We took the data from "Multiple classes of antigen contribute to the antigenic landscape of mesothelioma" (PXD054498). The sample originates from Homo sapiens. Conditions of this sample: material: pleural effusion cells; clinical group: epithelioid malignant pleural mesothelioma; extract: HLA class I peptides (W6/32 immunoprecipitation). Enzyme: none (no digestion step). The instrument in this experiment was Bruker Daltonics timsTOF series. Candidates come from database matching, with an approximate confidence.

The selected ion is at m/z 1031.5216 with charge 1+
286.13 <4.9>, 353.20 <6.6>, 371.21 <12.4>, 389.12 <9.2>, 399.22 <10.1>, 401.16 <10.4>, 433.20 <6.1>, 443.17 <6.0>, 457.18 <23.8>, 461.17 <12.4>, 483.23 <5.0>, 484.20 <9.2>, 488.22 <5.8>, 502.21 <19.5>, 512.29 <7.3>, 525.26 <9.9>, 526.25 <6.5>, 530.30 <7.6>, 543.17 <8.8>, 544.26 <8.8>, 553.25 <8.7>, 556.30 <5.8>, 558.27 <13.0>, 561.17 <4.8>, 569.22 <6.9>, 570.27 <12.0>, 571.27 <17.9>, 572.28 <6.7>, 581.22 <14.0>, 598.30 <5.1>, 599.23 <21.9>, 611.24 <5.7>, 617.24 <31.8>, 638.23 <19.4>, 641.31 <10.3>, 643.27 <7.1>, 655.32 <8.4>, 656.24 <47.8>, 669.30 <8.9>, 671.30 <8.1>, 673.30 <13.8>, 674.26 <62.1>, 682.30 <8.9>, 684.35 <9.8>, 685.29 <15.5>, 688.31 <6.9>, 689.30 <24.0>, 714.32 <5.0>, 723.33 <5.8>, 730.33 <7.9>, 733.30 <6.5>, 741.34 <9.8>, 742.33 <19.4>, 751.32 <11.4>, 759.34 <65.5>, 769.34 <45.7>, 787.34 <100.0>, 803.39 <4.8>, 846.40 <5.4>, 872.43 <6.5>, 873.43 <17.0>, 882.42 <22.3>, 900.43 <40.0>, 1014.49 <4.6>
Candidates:
- SEGDLDGLIL (0.99)
Calculated monoisotopic mass: 1030.5183 Da
Bonds covered: 6 of 9
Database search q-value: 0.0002
Protein match: Zinc finger protein 84 (ZNF84, P51523)
Species: Homo sapiens
Observed mass: 1030.514 Da
Peak labels: int(GDL) = 286.13 | b4 = 389.12 | int(LDGL) = 399.22 | int(GDLD) = 401.16 | b5-H2O = 484.20 | b5 = 502.21 | y5-H2O = 512.29 | b6-H2O = 599.23 | b6 = 617.24 | b7-H2O = 656.24 | b7 = 674.26 | a8 = 759.34 | b8-H2O = 769.34 | b8 = 787.34 | a9 = 872.43 | b9-H2O = 882.42 | b9 = 900.43 | parent-NH3 = 1014.49